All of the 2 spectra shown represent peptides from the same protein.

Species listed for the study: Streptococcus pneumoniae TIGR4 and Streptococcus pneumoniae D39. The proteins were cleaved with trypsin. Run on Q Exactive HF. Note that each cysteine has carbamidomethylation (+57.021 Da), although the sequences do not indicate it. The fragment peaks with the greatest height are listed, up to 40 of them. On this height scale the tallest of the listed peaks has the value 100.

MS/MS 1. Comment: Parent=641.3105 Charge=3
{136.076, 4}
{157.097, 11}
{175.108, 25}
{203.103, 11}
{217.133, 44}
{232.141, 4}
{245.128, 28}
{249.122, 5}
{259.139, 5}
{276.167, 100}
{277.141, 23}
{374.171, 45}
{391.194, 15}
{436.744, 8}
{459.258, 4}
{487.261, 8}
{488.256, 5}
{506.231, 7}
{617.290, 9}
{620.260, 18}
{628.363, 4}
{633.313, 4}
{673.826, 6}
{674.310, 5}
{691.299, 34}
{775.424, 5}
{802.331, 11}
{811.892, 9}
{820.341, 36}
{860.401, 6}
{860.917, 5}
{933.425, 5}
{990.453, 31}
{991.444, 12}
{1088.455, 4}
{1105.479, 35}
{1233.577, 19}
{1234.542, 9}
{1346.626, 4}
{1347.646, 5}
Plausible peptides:
1. TTPFEIKDGIEANDDTR, 99%
Identified fragments: 276.17 is y2 | 391.19 is y3 | 506.23 is y4 | 620.26 is y5 | 691.30 is y6 | 820.34 is y7 | 933.43 is y8 | 990.45 is y9 | 1105.48 is y10 | 1233.58 is y11 | 617.29 is y11++ | 673.83 is y12++ | 811.89 is y14++ | 860.40 is y15++ | 203.10 is b2 | 259.14 is y2-NH3 | 374.17 is y3-NH3 | 802.33 is y7-H2O | 1088.46 is y10-NH3 | 175.11 is a2 | 217.13 is internal PF-CO | 245.13 is internal PF

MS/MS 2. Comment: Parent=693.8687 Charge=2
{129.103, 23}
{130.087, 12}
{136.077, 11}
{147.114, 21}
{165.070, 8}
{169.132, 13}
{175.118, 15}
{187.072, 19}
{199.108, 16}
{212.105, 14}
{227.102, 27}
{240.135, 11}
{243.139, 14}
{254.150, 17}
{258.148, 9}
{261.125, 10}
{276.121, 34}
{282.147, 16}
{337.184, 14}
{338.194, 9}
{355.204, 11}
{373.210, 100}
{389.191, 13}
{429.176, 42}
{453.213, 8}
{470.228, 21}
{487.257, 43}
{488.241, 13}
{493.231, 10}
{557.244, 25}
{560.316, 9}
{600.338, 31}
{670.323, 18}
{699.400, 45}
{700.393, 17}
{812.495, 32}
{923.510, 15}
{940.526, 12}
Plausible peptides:
1. EGIM[Oxidation]QLVINPEK, 99%
Identified fragments: 147.11 is y1 | 373.21 is y3 | 487.26 is y4 | 600.34 is y5 | 699.40 is y6 | 812.50 is y7 | 187.07 is b2 | 129.10 is y1-H2O | 130.09 is y1-NH3 | 258.15 is y2-H2O | 355.20 is y3-H2O | 470.23 is y4-NH3 | 923.51 is y8-NH3 | 282.15 is b3-H2O | 429.18 is b4-H2O | 557.24 is b5-H2O | 670.32 is b6-H2O | 199.11 is internal PE-CO | 212.11 is internal NP | 227.10 is internal PE

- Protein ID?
  Aspartate--tRNA ligase (aspS, Q04I59, Streptococcus pneumoniae).

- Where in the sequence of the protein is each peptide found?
  EGIMQLVINPEK (43-54), TTPFEIKDGIEANDDTR (108-124).

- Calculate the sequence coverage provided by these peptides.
  Coverage = 29/587 residues = 5%.